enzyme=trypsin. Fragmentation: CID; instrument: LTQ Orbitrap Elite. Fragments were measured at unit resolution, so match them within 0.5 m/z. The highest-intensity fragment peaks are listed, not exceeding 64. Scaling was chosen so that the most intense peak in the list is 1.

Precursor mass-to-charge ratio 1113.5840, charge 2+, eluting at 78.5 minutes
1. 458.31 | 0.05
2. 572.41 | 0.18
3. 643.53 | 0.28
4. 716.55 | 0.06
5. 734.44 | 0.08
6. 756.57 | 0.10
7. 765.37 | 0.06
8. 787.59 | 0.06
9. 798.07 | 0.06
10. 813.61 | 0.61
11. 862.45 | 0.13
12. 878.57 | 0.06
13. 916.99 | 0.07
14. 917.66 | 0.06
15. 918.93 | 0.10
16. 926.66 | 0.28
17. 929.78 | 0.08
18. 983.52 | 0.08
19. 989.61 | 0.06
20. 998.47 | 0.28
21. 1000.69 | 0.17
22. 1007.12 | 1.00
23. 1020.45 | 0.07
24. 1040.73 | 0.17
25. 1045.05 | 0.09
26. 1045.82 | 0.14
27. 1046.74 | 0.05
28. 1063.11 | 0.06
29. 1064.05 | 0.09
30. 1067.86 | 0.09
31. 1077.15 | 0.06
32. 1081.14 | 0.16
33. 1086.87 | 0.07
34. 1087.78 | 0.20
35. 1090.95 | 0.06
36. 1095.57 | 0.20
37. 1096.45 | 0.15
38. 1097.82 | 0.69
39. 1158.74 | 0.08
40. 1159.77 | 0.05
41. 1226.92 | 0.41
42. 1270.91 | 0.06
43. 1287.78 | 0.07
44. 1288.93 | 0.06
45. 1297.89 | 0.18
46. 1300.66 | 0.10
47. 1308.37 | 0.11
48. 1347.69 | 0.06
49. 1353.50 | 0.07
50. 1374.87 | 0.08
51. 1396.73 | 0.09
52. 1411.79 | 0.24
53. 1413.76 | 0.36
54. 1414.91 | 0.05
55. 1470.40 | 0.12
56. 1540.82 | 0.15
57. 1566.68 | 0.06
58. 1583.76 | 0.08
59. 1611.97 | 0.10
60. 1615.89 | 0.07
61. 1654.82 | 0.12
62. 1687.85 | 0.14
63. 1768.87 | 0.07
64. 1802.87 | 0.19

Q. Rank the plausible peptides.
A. VNPIDFENAEGNLGLANAVLR
Estimated probability: 99%

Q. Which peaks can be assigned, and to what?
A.
ion	m/z
y4	458.31
y5	572.41
y6	643.53
y7	756.57
y8	813.61
y9	926.66
y10	1040.73
y11	1097.82
y12	1226.92
y13	1297.89
y14	1411.79
y15	1540.82
y16	1687.85
y17	1802.87
y19(2+)	1007.12
y20(2+)	1064.05
b9	1000.69
b12	1300.66
b13	1413.76
b15	1583.76
b16	1654.82
b17	1768.87
b9-17	983.52
b13-17	1396.73
b15-17	1566.68
a7	787.59
a11	1158.74
b13 M+1	1414.91

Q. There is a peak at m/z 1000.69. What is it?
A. m/z 1000.69: b9, the first 9 residues (VNPIDFENA), charge 1+.

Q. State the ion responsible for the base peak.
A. The ion at m/z 1007.12 is y19(2+), corresponding to the last 19 residues (PIDFENAEGNLGLANAVLR), charge 2+.

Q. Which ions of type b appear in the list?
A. b9, b12, b13, b15, b16 and b17.

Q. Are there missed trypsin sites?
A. None present.